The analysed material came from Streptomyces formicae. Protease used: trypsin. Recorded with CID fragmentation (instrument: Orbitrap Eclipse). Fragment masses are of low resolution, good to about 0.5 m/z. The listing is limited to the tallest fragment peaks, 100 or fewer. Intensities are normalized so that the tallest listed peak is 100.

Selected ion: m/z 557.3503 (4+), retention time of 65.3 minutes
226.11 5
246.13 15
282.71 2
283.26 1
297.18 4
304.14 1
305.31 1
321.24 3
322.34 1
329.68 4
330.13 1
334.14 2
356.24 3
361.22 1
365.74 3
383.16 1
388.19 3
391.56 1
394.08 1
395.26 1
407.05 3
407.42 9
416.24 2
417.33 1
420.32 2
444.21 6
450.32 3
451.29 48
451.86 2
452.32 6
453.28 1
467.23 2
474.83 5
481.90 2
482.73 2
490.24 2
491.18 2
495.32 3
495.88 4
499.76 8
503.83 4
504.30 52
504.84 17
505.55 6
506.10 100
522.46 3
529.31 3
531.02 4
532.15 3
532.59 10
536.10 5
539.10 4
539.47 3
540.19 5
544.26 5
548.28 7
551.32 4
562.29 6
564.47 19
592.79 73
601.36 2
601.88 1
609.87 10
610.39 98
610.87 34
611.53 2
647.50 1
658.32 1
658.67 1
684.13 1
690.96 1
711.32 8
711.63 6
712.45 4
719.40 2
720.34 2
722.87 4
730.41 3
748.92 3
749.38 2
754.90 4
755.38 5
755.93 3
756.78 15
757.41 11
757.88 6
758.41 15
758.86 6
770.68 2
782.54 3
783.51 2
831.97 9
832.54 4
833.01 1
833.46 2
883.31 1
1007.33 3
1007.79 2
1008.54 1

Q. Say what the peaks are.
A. 451.29 y1 | 499.76 y8³⁺ | 504.30 y6²⁺ | 562.29 b3 | 564.47 y2 | 610.39 b7²⁺ | 730.41 b5 | 758.41 b10²⁺ | 782.54 y4 | 783.51 y4 13C | 831.97 b11²⁺

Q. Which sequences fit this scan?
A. (tmtpro)-GVTPAGK(tmtpro)PQAFLK(tmtpro)
Certainty: firm, 99%